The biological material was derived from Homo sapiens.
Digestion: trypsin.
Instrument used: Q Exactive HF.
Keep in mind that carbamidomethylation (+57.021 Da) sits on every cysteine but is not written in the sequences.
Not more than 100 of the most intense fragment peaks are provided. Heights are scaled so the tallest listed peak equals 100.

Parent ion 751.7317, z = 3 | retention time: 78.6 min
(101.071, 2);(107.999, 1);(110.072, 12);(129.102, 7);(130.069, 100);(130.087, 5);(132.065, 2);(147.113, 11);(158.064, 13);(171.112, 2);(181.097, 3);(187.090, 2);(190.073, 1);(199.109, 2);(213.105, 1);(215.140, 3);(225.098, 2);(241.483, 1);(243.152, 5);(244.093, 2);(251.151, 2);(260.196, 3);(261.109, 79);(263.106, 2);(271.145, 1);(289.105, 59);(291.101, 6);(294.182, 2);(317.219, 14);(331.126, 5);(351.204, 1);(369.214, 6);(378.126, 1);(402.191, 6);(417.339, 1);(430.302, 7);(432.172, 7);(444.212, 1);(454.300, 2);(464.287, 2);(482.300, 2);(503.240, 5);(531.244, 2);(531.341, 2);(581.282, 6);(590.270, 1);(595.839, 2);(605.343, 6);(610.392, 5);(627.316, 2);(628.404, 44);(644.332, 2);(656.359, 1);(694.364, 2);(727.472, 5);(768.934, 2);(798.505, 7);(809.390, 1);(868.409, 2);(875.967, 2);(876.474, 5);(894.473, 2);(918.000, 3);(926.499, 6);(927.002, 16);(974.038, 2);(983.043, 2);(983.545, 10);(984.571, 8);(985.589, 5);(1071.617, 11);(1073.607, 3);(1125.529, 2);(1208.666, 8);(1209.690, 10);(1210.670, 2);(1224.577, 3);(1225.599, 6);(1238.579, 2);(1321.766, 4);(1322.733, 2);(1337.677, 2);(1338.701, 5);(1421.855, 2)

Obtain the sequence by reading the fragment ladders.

At charge 3+, a precursor m/z of 751.7317 gives a neutral mass of 2252.173 Da.

y-ion series, C-terminus onward, starting at 19.018 (water plus a proton):
y1 147.113: +128.095 = K
y2 260.196: +113.083 = L/I
y3 317.219: +57.023 = G
y4 430.302: +113.083 = L/I
y5 531.341: +101.039 = T
y6 628.404: +97.063 = P
y7 727.472: +99.068 = V
y8 798.505: +71.033 = A
y9 984.571: +186.066 = W
y10 1071.617: +87.046 = S
y11 1208.666: +137.049 = H
y12 1321.766: +113.100 = L/I
MH+ - last y ion: 931.41 = an unresolved gap

For the b series, read from the N-terminus and start from a proton (1.007):
b1 158.064: +157.057 = M with the terminal +26.02
b2 289.105: +131.041 = M
b3 402.191: +113.086 = L/I
b4 503.240: +101.049 = T
b5 590.270: +87.030 = S

The complement of y 1321.766 lies 342.15 from b 590.270: an unresolved gap

These steps get as far as (+26)-MMLTS<342.15>LHSWAVPTLGLK, leaving the gaps open. Each L may be isoleucine.

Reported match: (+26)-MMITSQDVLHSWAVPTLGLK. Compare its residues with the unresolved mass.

- QDV: calculated 342.154, observed 342.15
Peptide mass: 2252.170 Da (calculated).

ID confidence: 0.90
Peaks accounted for: {"101.071": "immonium Q", "110.072": "immonium H", "129.102": "y1-H2O", "130.069": "a1", "130.087": "y1-NH3", "147.113": "y1", "158.064": "b1", "171.112": "internal AV", "181.097": "internal PT-H2O", "199.109": "internal PT", "215.140": "internal IT", "225.098": "internal HS", "244.093": "internal QD", "251.151": "internal LH", "260.196": "y2", "261.109": "a2", "289.105": "b2", "317.219": "y3", "331.126": "internal SQD", "369.214": "internal AVPT", "402.191": "b3", "430.302": "y4", "432.172": "internal TSQD", "482.300": "internal PTLGL", "503.240": "b4", "531.341": "y5", "590.270": "b5", "595.839": "y11-H2O++", "610.392": "y6-H2O", "628.404": "y6", "727.472": "y7", "798.505": "y8", "875.967": "y16++", "918.000": "y17-NH3++", "926.499": "y17++", "974.038": "y18-H2O++", "983.043": "y18++", "984.571": "y9", "1071.617": "y10", "1208.666": "y11", "1321.766": "y12"}